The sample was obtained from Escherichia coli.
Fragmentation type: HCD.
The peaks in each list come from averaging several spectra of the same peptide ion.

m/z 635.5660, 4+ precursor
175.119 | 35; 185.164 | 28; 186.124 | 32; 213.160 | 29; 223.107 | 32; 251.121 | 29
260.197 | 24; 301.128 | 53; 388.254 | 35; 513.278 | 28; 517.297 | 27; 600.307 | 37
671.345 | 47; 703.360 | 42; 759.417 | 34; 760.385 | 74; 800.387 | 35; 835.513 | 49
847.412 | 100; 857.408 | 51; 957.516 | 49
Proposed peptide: NRELSAEGFNFIGTGVSGGEEGALK
Probability correct: 0.90
Runners-up: none close
Mods: none
Chemical formula: C109H171N31O39
Share of listed intensity explained: 57%
Bond coverage: 11 of 24
Source protein: 6-phosphogluconate dehydrogenase, decarboxylating (gnd, P00350)
Species: Escherichia coli
Residues whose order the peaks leave open: N1-L4, F9-V16, G19-E20, G22-A23, L24-K25
Assignments: y2 at 260.197, y4 at 388.254, b4 at 513.278, y5 at 517.297, b5 at 600.307, b6 at 671.345, y7 at 703.360, y8 at 760.385, b7 at 800.387, y9 at 847.412, b8 at 857.408